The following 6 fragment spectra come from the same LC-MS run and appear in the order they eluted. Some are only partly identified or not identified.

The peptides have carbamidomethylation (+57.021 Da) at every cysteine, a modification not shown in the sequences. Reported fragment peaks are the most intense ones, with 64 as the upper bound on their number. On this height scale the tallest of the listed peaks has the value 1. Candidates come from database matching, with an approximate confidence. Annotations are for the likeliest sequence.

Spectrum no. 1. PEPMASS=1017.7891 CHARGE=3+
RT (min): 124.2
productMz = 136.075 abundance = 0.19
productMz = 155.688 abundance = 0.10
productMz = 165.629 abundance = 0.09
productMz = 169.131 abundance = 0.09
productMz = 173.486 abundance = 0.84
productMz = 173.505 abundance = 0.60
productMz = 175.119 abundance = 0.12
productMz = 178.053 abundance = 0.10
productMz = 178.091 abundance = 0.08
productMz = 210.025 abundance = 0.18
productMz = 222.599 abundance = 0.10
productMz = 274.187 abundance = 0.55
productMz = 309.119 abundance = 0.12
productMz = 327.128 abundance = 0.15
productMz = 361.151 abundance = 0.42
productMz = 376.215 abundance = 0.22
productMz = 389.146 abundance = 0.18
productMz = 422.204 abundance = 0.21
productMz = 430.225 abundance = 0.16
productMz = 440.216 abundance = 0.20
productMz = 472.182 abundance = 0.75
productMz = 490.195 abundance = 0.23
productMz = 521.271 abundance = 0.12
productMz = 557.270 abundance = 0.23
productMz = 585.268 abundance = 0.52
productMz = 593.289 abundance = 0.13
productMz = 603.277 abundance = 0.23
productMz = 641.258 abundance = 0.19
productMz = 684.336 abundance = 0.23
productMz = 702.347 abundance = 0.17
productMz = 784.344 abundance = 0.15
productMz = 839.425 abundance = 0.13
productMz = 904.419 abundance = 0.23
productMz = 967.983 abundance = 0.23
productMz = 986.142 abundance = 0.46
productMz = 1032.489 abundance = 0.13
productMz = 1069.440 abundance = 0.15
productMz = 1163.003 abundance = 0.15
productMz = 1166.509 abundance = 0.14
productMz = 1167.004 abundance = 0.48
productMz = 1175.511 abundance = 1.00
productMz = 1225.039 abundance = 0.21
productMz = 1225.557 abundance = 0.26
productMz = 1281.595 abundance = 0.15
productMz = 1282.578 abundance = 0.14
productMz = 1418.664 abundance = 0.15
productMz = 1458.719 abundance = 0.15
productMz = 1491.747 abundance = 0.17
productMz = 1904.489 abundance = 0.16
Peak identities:
175.119	y1 +R
274.187	y2 +V
1281.595	y10
1418.664	y11 +H
1175.511	y20²⁺
1225.039	y21²⁺ +V
389.146	b4
490.195	b5 +T
603.277	b6 +I
702.347	b7 +V
1166.509	y20-H2O²⁺
1167.004	y20-NH3²⁺
472.182	b5-H2O
585.268	b6-H2O
684.336	b7-H2O
361.151	a4
327.128	int D(-h2o)GAT
136.075	imm Y
Top hit: YD(-h2o)GATIVPGDQGADYQHFIQQCTDDVR, very weak

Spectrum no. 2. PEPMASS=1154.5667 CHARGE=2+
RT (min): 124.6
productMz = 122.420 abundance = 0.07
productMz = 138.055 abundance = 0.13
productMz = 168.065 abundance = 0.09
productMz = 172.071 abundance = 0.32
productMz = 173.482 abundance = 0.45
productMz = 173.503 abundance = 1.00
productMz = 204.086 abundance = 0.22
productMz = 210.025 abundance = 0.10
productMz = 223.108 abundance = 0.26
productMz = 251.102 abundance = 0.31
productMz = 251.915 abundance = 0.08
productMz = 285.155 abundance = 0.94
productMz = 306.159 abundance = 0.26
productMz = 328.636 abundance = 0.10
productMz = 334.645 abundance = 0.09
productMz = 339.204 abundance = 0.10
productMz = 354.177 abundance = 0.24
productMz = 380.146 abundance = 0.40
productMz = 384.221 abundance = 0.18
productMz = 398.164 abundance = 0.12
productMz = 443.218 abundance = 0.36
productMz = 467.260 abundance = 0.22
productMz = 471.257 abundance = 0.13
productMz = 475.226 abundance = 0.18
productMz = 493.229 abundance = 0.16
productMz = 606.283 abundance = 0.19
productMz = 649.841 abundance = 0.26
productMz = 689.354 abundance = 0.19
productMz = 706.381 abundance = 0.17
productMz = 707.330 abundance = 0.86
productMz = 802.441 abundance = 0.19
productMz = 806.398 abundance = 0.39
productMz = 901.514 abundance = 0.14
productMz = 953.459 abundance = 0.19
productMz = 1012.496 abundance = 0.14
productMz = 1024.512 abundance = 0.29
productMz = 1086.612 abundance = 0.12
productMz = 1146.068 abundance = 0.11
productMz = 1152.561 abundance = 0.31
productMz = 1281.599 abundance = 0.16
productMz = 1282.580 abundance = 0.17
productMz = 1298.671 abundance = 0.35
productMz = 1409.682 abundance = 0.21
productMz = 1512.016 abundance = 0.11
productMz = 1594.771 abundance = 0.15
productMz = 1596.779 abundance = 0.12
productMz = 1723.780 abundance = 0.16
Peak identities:
306.159	y2 +MR
443.218	y3 +H
606.283	y4 +Y
707.330	y5 +T
806.398	y6 +V
953.459	y7 +F
1024.512	y8 +A
1152.561	y9 +Q
1281.599	y10 +E
1409.682	y11 +Q
1723.780	y14 +ENA
172.071	b2 +GN
285.155	b3 +L
384.221	b4 +V
471.257	b5 +S
Top hit: GNLVSIENAQEQAFVTYHMR with an M+1 precursor, very strong
Calculated monoisotopic mass: 2306.1114 Da

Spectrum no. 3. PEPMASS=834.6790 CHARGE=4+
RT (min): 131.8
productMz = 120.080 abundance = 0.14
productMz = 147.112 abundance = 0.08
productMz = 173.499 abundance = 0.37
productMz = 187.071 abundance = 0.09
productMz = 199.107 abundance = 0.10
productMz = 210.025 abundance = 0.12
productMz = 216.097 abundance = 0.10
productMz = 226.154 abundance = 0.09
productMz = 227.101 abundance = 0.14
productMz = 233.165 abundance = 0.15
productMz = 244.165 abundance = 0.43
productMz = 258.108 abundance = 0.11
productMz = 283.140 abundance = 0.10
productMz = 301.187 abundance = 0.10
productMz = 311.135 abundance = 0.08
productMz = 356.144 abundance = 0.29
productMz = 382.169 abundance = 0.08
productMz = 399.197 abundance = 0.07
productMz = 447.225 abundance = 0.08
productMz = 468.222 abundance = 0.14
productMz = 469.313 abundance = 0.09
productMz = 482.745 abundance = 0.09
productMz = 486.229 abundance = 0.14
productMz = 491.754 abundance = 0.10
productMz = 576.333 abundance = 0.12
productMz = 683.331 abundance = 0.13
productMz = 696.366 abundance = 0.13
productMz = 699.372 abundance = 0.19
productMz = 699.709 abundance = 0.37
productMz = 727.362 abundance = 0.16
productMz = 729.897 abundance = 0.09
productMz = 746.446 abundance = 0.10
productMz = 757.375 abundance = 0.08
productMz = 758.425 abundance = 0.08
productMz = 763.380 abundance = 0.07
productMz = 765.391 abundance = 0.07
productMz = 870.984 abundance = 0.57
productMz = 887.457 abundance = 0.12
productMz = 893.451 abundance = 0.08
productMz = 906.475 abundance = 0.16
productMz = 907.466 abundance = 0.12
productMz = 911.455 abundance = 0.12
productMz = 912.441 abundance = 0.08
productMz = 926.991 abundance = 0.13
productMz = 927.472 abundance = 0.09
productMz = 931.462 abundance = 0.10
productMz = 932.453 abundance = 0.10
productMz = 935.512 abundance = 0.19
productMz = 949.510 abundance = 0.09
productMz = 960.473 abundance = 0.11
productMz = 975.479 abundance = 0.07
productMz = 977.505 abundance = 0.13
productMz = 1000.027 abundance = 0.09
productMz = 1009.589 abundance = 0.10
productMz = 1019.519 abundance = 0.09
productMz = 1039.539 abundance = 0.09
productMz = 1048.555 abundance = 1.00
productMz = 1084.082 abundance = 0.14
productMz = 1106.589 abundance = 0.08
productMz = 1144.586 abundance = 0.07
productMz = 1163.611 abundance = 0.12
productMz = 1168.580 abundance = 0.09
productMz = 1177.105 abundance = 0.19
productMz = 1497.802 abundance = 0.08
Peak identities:
147.112	y1 +K
244.165	y2 +P
1009.589	y10
870.984	y17²⁺
935.512	y18²⁺ +E
1000.027	y19²⁺ +E
1048.555	y20²⁺ +P
699.372	y20³⁺
1084.082	y21²⁺ +A
1177.105	y23²⁺ +GE
399.197	b5
486.229	b6 +S
696.366	b8 +PL
911.455	b10 +SQ
226.154	y2-H2O
926.991	y18-NH3²⁺
1039.539	y20-H2O²⁺
311.135	b4-NH3
382.169	b5-NH3
468.222	b6-H2O
765.391	b9-H2O
893.451	b10-H2O
187.071	int GE
199.107	int PE-CO
216.097	int SQ
227.101	int PE
258.108	int AGE
356.144	int PEE
447.225	int PSVY
699.709	y20³⁺ isotope
Top hit: QGAAASPLSQAGEAPEEPSVYATLAAARPEAVPK with an M+1 precursor, strong
Calculated monoisotopic mass: 3333.6841 Da

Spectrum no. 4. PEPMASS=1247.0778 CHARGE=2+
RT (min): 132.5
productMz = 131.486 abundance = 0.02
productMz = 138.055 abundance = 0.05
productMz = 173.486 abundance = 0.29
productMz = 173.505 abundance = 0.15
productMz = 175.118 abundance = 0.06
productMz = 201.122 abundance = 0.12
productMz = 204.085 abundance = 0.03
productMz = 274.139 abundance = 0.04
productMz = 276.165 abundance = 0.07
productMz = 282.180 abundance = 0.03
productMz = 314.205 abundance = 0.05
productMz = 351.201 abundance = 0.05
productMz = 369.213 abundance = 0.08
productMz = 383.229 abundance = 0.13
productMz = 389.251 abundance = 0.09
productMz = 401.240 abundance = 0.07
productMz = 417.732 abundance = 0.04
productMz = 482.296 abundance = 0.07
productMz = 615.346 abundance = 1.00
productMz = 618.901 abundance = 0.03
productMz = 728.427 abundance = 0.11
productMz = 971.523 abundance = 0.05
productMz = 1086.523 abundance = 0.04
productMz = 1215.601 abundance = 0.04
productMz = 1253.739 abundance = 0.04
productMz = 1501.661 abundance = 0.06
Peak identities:
175.118	y1 +R
276.165	y2 +T
389.251	y3 +I
615.346	y5 +PE
728.427	y6 +I
971.523	y8 +NE
1086.523	y9 +D
1215.601	y10 +E
1501.661	y13 +GDN
201.122	b2 +SL
314.205	b3 +L
401.240	b4 +S
383.229	b4-H2O
482.296	b5-H2O
274.139	int SVS
Top hit: SLLSVSSGMEGDNEDNEIPEITR with an M+1 precursor, very strong
Calculated monoisotopic mass: 2491.1384 Da

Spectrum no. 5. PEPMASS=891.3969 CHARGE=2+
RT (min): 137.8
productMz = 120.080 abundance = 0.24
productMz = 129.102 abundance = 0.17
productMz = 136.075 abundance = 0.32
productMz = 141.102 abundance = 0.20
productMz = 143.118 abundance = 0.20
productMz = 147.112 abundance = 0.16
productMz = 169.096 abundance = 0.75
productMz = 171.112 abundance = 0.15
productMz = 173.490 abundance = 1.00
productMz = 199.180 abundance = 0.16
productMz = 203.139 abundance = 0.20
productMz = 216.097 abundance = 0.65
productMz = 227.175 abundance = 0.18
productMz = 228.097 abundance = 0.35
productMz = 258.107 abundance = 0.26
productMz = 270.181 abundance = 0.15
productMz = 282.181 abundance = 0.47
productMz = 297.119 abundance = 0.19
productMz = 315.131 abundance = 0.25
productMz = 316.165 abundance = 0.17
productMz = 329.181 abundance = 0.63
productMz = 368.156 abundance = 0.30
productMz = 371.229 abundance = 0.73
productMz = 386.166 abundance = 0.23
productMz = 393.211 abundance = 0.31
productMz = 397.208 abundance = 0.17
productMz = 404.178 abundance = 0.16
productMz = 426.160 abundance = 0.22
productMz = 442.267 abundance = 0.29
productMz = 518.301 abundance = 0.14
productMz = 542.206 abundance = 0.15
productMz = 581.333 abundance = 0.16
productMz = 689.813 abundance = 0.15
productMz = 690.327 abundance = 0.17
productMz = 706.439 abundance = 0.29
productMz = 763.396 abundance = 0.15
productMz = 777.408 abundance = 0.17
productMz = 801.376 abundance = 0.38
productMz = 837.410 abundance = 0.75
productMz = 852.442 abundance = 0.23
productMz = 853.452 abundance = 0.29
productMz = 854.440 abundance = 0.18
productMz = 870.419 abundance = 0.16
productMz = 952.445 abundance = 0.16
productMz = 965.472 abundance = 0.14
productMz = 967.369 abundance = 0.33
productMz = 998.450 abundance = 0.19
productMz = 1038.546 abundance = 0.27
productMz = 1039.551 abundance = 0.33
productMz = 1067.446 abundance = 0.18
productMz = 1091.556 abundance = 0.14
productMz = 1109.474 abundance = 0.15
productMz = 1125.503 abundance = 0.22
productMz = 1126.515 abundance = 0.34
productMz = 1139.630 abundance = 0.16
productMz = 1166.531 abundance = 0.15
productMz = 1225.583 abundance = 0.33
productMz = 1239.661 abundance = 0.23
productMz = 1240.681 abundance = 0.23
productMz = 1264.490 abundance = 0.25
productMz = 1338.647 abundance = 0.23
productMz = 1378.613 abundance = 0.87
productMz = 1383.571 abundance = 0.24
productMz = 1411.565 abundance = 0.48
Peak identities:
203.139	y2 +LA
371.229	y4 +PA
518.301	y5 +F
837.410	y8 +PE(na)A
952.445	y9 +D
1166.531	y11 +VD
1378.613	y13 +PD
404.178	b5
1264.490	b13
1411.565	b14 +F
228.097	b3-H2O
315.131	b4-H2O
386.166	b5-H2O
1383.571	a14
282.181	int PAL
316.165	int AFP
542.206	int PDVDD
120.080	imm F
Top hit: SSASAPDVDDPEAFPALA with a sodium ion in place of a proton (+21.982 Da) (unlocalised), weak

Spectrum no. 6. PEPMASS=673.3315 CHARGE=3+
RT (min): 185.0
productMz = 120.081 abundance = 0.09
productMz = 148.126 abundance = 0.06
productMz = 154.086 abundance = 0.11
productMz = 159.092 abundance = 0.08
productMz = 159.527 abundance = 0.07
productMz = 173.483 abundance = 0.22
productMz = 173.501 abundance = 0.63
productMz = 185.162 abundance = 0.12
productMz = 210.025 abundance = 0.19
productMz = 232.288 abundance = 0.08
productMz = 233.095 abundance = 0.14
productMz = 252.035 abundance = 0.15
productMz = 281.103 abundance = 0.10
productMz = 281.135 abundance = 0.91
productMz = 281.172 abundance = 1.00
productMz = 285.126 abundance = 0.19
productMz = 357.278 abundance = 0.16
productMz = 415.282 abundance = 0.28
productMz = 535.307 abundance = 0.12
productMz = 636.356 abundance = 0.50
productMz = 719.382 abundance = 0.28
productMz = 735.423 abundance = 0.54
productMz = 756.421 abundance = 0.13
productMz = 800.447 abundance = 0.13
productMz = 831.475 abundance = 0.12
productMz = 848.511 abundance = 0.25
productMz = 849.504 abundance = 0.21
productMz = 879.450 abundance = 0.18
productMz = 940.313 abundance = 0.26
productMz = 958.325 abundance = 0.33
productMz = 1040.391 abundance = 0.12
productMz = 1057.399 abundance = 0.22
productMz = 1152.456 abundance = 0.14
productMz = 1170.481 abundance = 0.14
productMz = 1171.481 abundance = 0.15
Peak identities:
535.307	y5
636.356	y6 +T
735.423	y7 +V
848.511	y8 +I
879.450	y16²⁺
958.325	b8
1057.399	b9 +V
1170.481	b10 +I
831.475	y8-NH3
940.313	b8-H2O
1152.456	b10-H2O
233.095	a2
1171.481	b10 isotope
Top hit: EMSCIAEDVIIVTSSLTK plus a sodium ion in place of a proton (+21.982 Da), site not determined, weak

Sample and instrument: The sample comes from Mus musculus. The study asks why tumor-associated macrophages cross-present antigens poorly, linking this to hyperactive lysosomal cysteine protease activity, and tests a lysosome-targeted DNA nanodevice (E64-DNA) that inhibits these proteases in mouse tumor models. Proteomics compared whole-cell lysates of M1 and M2 bone marrow-derived macrophages and sorted M1-like and M2-like tumor-associated macrophages. Digestion protease: trypsin. Recorded with HCD fragmentation (instrument: Orbitrap Fusion Lumos).